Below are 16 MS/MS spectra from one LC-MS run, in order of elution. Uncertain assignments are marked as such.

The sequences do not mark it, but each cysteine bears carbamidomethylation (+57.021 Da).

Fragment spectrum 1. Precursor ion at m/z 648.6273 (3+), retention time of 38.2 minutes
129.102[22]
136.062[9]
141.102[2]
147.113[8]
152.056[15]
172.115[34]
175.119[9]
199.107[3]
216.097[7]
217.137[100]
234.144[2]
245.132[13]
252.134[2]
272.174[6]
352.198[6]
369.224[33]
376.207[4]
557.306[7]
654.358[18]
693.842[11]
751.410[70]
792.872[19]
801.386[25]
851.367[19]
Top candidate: MITNSLNHDS(+79.97)PPSTPPR (more likely than not, 80%); or MITNS(+79.97)LNHDSPPSTPPR (less likely, 20%)
These differ only in where the modification sits.
Species: Homo sapiens; Observed mass: 1942.860 Da
Explained peaks (top candidate): 175.12 y1+, 272.17 y2+, 369.22 y3+, 557.31 y5+, 654.36 y6+, 751.41 y7+, 376.21 y7++, 245.13 b2+, 352.20 y3-NH3+, 693.84 y13-H3PO4++, 801.39 y15-H3PO4++, 217.14 a2+, 199.11 TP internal, 216.10 TN internal

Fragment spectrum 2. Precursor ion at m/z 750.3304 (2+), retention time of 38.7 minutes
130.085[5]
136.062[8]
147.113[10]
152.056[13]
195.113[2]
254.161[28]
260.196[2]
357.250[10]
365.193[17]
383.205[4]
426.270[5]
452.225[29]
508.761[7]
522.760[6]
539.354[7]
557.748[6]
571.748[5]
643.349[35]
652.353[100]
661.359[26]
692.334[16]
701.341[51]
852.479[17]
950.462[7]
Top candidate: RPES(+79.97)PSEIS(+79.97)PIK (highly likely, 95%)
Precursor mass error: -0.5 ppm; Share of listed intensity explained: 47%; Bond coverage: 6 of 11; Species: Homo sapiens; Observed mass: 1498.646 Da
Explained peaks: 147.11 y1+, 260.20 y2+, 357.25 y3+, 950.46 y8+, 254.16 b2+, 383.21 b3+, 130.09 y1-NH3+, 426.27 y4-H3PO4+, 539.35 y5-H3PO4+, 852.48 y8-H3PO4+, 365.19 b3-H2O+, 452.23 b4-H3PO4+, 571.75 b10-H3PO4++, 701.34 precursor-H3PO4++

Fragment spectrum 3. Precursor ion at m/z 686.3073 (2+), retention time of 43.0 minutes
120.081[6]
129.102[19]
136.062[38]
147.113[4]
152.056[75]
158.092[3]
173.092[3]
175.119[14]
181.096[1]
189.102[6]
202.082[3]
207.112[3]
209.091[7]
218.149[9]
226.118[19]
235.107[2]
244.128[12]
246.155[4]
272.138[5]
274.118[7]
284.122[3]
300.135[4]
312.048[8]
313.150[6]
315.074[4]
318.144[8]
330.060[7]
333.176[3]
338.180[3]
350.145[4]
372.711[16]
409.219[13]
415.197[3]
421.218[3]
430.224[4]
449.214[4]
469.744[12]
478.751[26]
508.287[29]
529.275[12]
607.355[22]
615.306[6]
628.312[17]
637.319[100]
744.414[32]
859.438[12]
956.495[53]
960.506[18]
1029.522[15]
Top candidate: S(+79.97)FTPDHVVYAR (highly likely, 95%); or SFT(+79.97)PDHVVYAR (less likely, 5%)
These differ only in where the modification sits.
Precursor mass error: -1.4 ppm; Share of listed intensity explained: 57%; Bond coverage: 9 of 10; Species: Homo sapiens; Observed mass: 1370.600 Da
Explained peaks (top candidate): 175.12 y1+, 246.16 y2+, 409.22 y3+, 508.29 y4+, 607.36 y5+, 744.41 y6+, 372.71 y6++, 859.44 y7+, 430.22 y7++, 956.50 y8+, 478.75 y8++, 529.28 y9++, 315.07 b2+, 158.09 y1-NH3+, 421.22 y7-H2O++, 469.74 y8-H2O++, 318.14 b3-H3PO4+, 415.20 b4-H3PO4+, 637.32 precursor-H3PO4++, 207.11 YA-CO internal, 235.11 YA internal, 350.15 PDH internal, 449.21 PDHV internal, 120.08 F immonium

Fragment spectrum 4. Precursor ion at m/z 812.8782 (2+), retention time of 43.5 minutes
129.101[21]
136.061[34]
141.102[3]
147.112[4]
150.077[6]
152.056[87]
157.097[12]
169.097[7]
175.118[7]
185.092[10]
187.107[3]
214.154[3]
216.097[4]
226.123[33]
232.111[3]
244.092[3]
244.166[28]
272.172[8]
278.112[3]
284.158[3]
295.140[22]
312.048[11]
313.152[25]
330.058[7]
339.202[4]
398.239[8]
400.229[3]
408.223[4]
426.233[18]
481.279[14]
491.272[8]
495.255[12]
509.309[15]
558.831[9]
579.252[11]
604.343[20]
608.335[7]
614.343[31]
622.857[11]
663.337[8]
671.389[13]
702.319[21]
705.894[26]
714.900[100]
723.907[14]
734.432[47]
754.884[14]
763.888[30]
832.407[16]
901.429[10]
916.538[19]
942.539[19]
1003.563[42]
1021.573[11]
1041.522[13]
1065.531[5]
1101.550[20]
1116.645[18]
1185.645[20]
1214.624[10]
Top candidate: SPQLSLS(+79.97)PRPAS(+79.97)PK (highly likely, 95%)
Precursor mass error: -0.3 ppm; Share of listed intensity explained: 33%; Bond coverage: 7 of 13; Species: Homo sapiens; Observed mass: 1623.742 Da
Explained peaks: 147.11 y1+, 244.17 y2+, 579.25 y5+, 832.41 y7+, 185.09 b2+, 313.15 b3+, 426.23 b4+, 129.10 y1-H2O+, 481.28 y5-H3PO4+, 734.43 y7-H3PO4+, 901.43 y8-H3PO4+, 1101.55 y10-H3PO4+, 1214.62 y11-H3PO4+, 295.14 b3-H2O+, 408.22 b4-H2O+, 495.26 b5-H2O+, 608.34 b6-H2O+, 157.10 a2+, 398.24 a4+, 763.89 precursor-H3PO4++, 339.20 PQL internal

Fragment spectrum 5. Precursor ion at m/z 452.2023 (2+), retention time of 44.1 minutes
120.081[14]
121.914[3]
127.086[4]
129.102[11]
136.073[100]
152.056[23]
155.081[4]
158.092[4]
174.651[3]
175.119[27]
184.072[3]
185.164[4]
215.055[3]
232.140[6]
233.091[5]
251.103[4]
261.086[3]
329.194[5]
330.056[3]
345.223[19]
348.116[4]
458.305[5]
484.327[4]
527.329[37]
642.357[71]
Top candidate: YDS(+79.97)LLGR (highly likely, 95%)
Precursor mass error: +0.2 ppm; Share of listed intensity explained: 76%; Bond coverage: 4 of 6; Species: Homo sapiens; Observed mass: 902.390 Da
Explained peaks: 175.12 y1+, 232.14 y2+, 345.22 y3+, 458.31 y4+, 158.09 y1-NH3+, 527.33 y5-H3PO4+, 642.36 y6-H3PO4+, 261.09 b2-H2O+, 348.12 b3-H3PO4+, 251.10 a2+, 136.07 Y immonium

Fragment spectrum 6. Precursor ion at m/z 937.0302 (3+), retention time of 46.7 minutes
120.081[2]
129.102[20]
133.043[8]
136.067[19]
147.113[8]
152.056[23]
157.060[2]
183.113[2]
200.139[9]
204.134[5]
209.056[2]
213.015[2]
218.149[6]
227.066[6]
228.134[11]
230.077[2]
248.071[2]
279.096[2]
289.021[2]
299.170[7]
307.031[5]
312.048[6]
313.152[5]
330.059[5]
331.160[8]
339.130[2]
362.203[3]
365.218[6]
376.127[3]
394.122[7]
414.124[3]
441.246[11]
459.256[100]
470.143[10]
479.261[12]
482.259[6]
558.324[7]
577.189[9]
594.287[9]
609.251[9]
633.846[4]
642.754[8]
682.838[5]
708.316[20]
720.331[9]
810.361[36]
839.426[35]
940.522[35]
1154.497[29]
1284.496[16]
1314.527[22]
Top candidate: SKDYDVYS(+79.97)DNDICSQESEDNFAK (almost certain, 99%)
Precursor mass error: -2.1 ppm; Share of listed intensity explained: 42%; Bond coverage: 11 of 22; Species: Homo sapiens; Observed mass: 2808.069 Da
Explained peaks: 147.11 y1+, 218.15 y2+, 365.22 y3+, 183.11 y3++, 479.26 y4+, 594.29 y5+, 810.36 y7+, 1154.50 y10+, 1314.53 y11+, 331.16 b3+, 609.25 b5+, 708.32 b6+, 129.10 y1-H2O+, 200.14 y2-H2O+, 313.15 b3-H2O+, 1284.50 b11-H3PO4+, 642.75 b11-H3PO4++, 376.13 CSQ internal, 394.12 DYD internal, 120.08 F immonium, 133.04 C(cam) immonium

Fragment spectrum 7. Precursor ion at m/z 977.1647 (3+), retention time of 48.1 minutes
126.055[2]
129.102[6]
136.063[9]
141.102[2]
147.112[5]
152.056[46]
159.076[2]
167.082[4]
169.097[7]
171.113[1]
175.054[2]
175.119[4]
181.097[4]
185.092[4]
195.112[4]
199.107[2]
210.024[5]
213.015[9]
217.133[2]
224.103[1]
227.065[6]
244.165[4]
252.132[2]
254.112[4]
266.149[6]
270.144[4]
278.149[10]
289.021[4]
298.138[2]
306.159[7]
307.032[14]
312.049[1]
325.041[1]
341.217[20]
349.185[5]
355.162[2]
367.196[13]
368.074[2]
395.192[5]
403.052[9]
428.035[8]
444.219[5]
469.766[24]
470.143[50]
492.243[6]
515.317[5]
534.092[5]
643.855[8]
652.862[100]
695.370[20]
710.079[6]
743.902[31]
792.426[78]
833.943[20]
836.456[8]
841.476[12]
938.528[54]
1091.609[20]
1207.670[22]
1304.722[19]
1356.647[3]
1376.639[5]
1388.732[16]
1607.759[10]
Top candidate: SAAPSS(+79.97)PGSPRPALPATPPATPPAASPSALK (about even, 45%); or SAAPS(+79.97)SPGSPRPALPATPPATPPAASPSALK (less likely, 20%); or SAAPSSPGS(+79.97)PRPALPATPPATPPAASPSALK (less likely, 15%)
These differ only in where the modification sits.
Species: Homo sapiens; Observed mass: 2928.472 Da
Explained peaks (top candidate): 147.11 y1+, 515.32 y5+, 841.48 y9+, 938.53 y10+, 469.77 y10++, 1207.67 y13+, 1304.72 y14+, 652.86 y14++, 159.08 b2+, 129.10 y1-H2O+, 643.86 y14-H2O++, 1388.73 y15-NH3+, 1607.76 b17-H2O+, 252.13 PAT-H2O internal, 266.15 PPA internal, 270.14 PAT internal, 367.20 PATP internal

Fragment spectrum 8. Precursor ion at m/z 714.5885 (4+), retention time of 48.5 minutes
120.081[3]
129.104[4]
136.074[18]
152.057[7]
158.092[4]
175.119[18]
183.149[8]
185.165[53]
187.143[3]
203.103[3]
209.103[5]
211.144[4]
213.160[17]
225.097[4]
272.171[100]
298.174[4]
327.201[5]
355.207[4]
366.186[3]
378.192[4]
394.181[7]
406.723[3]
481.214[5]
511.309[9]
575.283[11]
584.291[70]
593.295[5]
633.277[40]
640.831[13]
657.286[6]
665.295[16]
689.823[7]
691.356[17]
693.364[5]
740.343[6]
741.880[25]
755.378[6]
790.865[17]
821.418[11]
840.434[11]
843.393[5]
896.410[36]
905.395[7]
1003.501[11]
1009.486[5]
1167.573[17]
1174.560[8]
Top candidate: VINAAHSFYNGTTTLPISDEDRT(+79.97)PR (almost certain, 99%)
Precursor mass error: -1.3 ppm; Share of listed intensity explained: 80%; Bond coverage: 12 of 24; Species: Homo sapiens; Observed mass: 2854.325 Da
Explained peaks: 175.12 y1+, 272.17 y2+, 633.28 y10++, 689.82 y11++, 740.34 y12++, 790.87 y13++, 213.16 b2+, 327.20 b3+, 693.36 b7+, 840.43 b8+, 1003.50 b9+, 1174.56 b11+, 158.09 y1-NH3+, 355.21 y3-H3PO4+, 511.31 y4-H3PO4+, 755.38 y6-H3PO4+, 378.19 y6-H3PO4++, 1167.57 y10-H3PO4+, 584.29 y10-H3PO4++, 640.83 y11-H3PO4++, 691.36 y12-H3PO4++, 741.88 y13-H3PO4++, 185.17 a2+, 183.15 LP-CO internal, 203.10 TT internal, 209.10 AH internal, 211.14 LP internal, 225.10 HS internal, 298.17 PIS internal, 394.18 NAAH internal, 120.08 F immonium, 136.07 Y immonium

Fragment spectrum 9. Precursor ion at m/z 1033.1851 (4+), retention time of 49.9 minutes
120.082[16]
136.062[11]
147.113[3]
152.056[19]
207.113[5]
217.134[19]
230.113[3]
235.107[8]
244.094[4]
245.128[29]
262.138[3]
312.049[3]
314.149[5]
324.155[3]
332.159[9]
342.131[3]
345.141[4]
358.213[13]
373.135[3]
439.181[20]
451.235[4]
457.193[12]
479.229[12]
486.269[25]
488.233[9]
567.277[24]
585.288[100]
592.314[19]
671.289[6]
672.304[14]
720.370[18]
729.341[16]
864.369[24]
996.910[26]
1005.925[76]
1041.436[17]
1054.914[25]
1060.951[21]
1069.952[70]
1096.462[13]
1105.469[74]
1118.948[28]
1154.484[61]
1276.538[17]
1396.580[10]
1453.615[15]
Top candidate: FSPFLQTAEDNTQDEVAGAPADHHGPS(+79.97)DEEQGSPPEDK (more likely than not, 80%); or FSPFLQTAEDNTQDEVAGAPADHHGPSDEEQGS(+79.97)PPEDK (less likely, 10%)
These differ only in where the modification sits.
Species: Homo sapiens; Observed mass: 4128.711 Da
Explained peaks (top candidate): 147.11 y1+, 262.14 y2+, 488.23 y4+, 585.29 y5+, 729.34 y7+, 1054.91 y19++, 1118.95 y21++, 235.11 b2+, 332.16 b3+, 479.23 b4+, 592.31 b5+, 720.37 b6+, 567.28 y5-H2O+, 1396.58 y13-H3PO4+, 1453.62 y14-H3PO4+, 864.37 y16-H3PO4++, 1005.93 y19-H3PO4++, 1041.44 y20-H3PO4++, 1069.95 y21-H3PO4++, 1105.47 y22-H3PO4++, 314.15 b3-H2O+, 207.11 a2+, 451.24 a4+, 217.13 PF-CO internal, 230.11 QT internal, 244.09 QD internal, 245.13 PF internal, 324.16 PPE internal, 342.13 PED internal, 345.14 TQD internal, 358.21 PFL internal, 373.14 QDE internal, 439.18 PPED internal, 486.27 PFLQ internal, 120.08 F immonium

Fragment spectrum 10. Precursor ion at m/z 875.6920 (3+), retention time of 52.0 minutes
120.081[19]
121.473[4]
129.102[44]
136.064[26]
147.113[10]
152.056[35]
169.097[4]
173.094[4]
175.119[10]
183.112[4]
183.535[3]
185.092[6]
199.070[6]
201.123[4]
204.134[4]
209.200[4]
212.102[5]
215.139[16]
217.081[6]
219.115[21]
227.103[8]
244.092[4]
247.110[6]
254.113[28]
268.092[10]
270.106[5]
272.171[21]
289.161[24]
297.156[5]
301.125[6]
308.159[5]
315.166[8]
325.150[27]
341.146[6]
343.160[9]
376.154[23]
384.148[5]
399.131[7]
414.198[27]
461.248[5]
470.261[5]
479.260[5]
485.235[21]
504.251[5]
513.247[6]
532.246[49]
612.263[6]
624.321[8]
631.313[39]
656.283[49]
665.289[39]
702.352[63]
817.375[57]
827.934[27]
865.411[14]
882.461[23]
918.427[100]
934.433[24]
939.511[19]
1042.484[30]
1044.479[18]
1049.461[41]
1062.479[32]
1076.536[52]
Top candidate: ELVHYYEQTS(+79.97)DMMTDAVNENR (more likely than not, 75%); or ELVHYYEQT(+79.97)SDMMTDAVNENR (less likely, 25%)
These differ only in where the modification sits.
Species: Homo sapiens; Observed mass: 2624.054 Da
Explained peaks (top candidate): 175.12 y1+, 289.16 y2+, 532.25 y4+, 631.31 y5+, 702.35 y6+, 817.38 y7+, 918.43 y8+, 1049.46 y9+, 479.26 b4+, 934.43 b7+, 1062.48 b8+, 343.16 y6-NH3++, 461.25 b4-H2O+, 624.32 b5-H2O+, 1044.48 b8-H2O+, 215.14 a2+, 199.07 TD-H2O internal, 217.08 TD internal, 244.09 NE internal, 414.20 AVNE internal

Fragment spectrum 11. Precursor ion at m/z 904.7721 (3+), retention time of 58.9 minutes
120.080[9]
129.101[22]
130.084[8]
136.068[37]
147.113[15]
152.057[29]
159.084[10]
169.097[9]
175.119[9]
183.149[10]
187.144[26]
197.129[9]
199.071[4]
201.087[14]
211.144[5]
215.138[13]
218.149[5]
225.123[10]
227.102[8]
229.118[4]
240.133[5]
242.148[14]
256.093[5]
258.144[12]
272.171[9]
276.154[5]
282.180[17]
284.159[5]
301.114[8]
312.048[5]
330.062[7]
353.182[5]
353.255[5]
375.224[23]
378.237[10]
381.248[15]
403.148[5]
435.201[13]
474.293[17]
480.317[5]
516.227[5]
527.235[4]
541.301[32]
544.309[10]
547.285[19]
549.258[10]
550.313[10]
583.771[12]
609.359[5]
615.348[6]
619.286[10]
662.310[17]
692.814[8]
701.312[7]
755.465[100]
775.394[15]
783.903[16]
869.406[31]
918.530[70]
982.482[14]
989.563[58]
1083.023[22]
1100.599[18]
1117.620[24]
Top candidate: KEEENAS(+79.97)VIDSAELQAYPALVVEK (almost certain, 99%)
Precursor mass error: +0.1 ppm; Share of listed intensity explained: 59%; Bond coverage: 11 of 23; Species: Homo sapiens; Observed mass: 2711.294 Da
Explained peaks: 147.11 y1+, 276.15 y2+, 375.22 y3+, 474.29 y4+, 755.47 y7+, 378.24 y7++, 918.53 y8+, 989.56 y9+, 1117.62 y10+, 258.14 b2+, 516.23 b4+, 701.31 b6+, 129.10 y1-H2O+, 130.08 y1-NH3+, 1100.60 y10-NH3+, 550.31 y10-H2O++, 240.13 b2-H2O+, 869.41 b8-H3PO4+, 435.20 b8-H3PO4++, 982.48 b9-H3PO4+, 549.26 b10-H3PO4++, 692.81 b13-H3PO4++, 169.10 PA internal, 201.09 AE internal, 229.12 ID internal, 242.15 LQ internal, 282.18 PAL internal, 381.25 PALV internal, 403.15 DSAE internal, 480.32 PALVV internal, 609.36 PALVVE internal

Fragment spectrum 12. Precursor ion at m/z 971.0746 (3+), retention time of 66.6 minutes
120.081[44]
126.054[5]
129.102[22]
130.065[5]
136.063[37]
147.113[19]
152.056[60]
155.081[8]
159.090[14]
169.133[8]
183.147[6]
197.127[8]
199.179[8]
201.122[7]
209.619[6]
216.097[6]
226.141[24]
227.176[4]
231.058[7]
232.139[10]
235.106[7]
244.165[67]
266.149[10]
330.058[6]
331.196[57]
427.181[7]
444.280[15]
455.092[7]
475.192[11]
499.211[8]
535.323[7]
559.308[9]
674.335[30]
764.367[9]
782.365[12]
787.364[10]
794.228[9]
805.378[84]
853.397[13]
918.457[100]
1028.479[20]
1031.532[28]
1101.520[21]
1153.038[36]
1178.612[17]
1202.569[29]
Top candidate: GSATAES(+79.97)PVACSNSCSSFILMDDLSPK (more likely than not, 65%); or GSAT(+79.97)AESPVACSNSCSSFILMDDLSPK (less likely, 20%); or GS(+79.97)ATAESPVACSNSCSSFILMDDLSPK (less likely, 5%)
These differ only in where the modification sits.
Species: Homo sapiens; Observed mass: 2910.202 Da
Explained peaks (top candidate): 147.11 y1+, 244.17 y2+, 331.20 y3+, 444.28 y4+, 559.31 y5+, 674.34 y6+, 805.38 y7+, 918.46 y8+, 1031.53 y9+, 1178.61 y10+, 216.10 b3+, 129.10 y1-H2O+, 787.36 y7-H2O+, 499.21 b6-H2O+, 782.37 b9-H3PO4+, 853.40 b10-H3PO4+, 169.13 PV-CO internal, 197.13 PV internal, 199.18 IL-CO internal, 201.12 LS internal, 227.18 IL internal, 231.06 DD internal, 235.11 SF internal, 120.08 F immonium

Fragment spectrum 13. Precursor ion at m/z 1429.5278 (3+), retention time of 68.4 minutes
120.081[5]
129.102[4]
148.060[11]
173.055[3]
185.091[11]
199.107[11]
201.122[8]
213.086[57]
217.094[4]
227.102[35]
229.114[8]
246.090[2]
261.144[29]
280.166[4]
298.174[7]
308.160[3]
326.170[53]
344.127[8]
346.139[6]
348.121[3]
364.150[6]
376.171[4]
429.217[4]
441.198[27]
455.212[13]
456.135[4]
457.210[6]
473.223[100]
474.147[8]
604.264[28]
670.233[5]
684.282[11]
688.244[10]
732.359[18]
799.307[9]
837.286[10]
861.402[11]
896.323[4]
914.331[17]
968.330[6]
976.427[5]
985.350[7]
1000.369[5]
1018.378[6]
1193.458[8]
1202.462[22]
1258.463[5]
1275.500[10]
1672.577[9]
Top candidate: FSEMMNNMGGDEDVDLPEVDGADDDSQDS(+79.97)DDEKMPDLE (highly likely, 90%)
Precursor mass error: -0.6 ppm; Share of listed intensity explained: 81%; Bond coverage: 12 of 37; Species: Homo sapiens; Observed mass: 4285.562 Da
Explained peaks: 148.06 y1+, 261.14 y2+, 376.17 y3+, 473.22 y4+, 604.26 y5+, 732.36 y6+, 861.40 y7+, 976.43 y8+, 1258.46 y10+, 364.15 b3+, 985.35 b8+, 1672.58 b15+, 455.21 y4-H2O+, 1275.50 y11-H3PO4+, 1202.46 y22-H3PO4++, 217.09 b2-H2O+, 346.14 b3-H2O+, 837.29 b7-NH3+, 968.33 b8-NH3+, 173.06 GD internal, 185.09 PD-CO internal, 199.11 PE-CO internal, 213.09 PD internal, 227.10 PE internal, 246.09 MN internal, 326.17 DLP internal, 344.13 MPD internal, 348.12 SEM internal, 441.20 PEVD internal, 457.21 MPDL internal, 120.08 F immonium

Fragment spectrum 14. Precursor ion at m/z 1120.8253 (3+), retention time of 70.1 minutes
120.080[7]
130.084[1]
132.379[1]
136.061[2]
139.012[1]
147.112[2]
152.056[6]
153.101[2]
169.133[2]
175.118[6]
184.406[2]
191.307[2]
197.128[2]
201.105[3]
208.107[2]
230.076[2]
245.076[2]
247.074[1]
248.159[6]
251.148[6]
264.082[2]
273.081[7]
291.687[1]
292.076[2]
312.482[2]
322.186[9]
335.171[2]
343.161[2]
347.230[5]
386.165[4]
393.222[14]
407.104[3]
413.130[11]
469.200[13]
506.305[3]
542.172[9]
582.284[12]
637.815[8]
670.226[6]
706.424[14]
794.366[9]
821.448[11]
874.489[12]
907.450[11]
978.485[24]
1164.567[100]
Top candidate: LHAVDEELASS(+79.97)PVCMDSFQPMDDSLIAFR (about even, 50%); or LHAVDEELASSPVCMDS(+79.97)FQPMDDSLIAFR (less likely, 25%); or LHAVDEELAS(+79.97)SPVCMDSFQPMDDSLIAFR (less likely, 10%)
These differ only in where the modification sits.
Species: Homo sapiens; Observed mass: 3359.454 Da
Explained peaks (top candidate): 175.12 y1+, 393.22 y3+, 506.31 y4+, 706.42 y6+, 821.45 y7+, 1164.57 y10+, 251.15 b2+, 322.19 b3+, 794.37 b7+, 907.45 b8+, 978.49 b9+, 637.82 y11-H2O++, 169.13 PV-CO internal, 197.13 PV internal, 245.08 DE internal, 247.07 MD internal, 264.08 CM-CO internal, 292.08 CM internal, 407.10 CMD internal, 120.08 F immonium

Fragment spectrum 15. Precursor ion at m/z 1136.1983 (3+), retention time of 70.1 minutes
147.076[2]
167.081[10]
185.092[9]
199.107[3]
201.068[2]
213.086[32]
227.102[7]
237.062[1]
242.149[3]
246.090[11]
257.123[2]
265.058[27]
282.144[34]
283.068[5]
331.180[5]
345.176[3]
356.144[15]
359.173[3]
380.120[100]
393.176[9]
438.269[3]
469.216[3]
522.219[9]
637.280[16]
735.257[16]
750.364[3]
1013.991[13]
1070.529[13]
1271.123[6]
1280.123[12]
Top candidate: GGMIQTAEQYQFLHHTLALYAGQLPEEPS(+79.97)P (highly likely, 90%)
Precursor mass error: -0.3 ppm; Share of listed intensity explained: 80%; Bond coverage: 8 of 29; Species: Homo sapiens; Observed mass: 3405.573 Da
Explained peaks: 283.07 y2+, 380.12 y3+, 735.26 y6+, 246.09 b3+, 359.17 b4+, 1013.99 b18++, 1070.53 b19++, 1280.12 b23++, 185.09 y2-H3PO4+, 265.06 y2-H2O+, 282.14 y3-H3PO4+, 637.28 y6-H3PO4+, 750.36 y7-H3PO4+, 1271.12 b23-H2O++, 331.18 a4+, 199.11 PE-CO internal, 227.10 PE internal, 242.15 IQ internal, 257.12 AGQ internal, 356.14 PEE internal

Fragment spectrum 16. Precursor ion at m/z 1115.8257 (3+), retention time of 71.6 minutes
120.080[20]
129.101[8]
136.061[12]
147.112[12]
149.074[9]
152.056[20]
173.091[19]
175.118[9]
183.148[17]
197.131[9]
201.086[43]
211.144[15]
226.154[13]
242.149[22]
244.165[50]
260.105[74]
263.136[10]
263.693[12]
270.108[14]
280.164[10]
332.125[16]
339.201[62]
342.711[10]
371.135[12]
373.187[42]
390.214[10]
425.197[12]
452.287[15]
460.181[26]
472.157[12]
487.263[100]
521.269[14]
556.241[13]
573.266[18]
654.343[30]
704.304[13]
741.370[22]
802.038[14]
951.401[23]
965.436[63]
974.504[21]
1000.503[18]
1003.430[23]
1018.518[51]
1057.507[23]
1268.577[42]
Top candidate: AEMQLMSPLQISDPFGSFPHS(+79.97)PTMDNYPK (highly likely, 90%)
Precursor mass error: -1.2 ppm; Share of listed intensity explained: 51%; Bond coverage: 10 of 28; Species: Homo sapiens; Observed mass: 3344.455 Da
Explained peaks: 147.11 y1+, 244.17 y2+, 521.27 y4+, 965.44 y8+, 951.40 y16++, 201.09 b2+, 332.13 b3+, 460.18 b4+, 573.27 b5+, 704.30 b6+, 129.10 y1-H2O+, 226.15 y2-H2O+, 1268.58 y11-H3PO4+, 1003.43 y18-H3PO4++, 556.24 b5-NH3+, 173.09 a2+, 339.20 PLQ internal, 373.19 MQL internal, 452.29 PLQI internal, 654.34 PLQISD internal, 120.08 F immonium

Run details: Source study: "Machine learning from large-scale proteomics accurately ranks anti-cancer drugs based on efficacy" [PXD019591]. Species of origin: Homo sapiens. Proteomic and phosphoproteomic profiling of a panel of AML, esophageal and hepatocellular carcinoma cell lines, each grown in three independent cultures, to train a machine learning model that ranks anti-cancer drugs by efficacy. Runs are basal profiles without drug treatment. The sample: material: cancer cell line. For digestion, trypsin was used. What were the spectra measured on? Q Exactive Plus.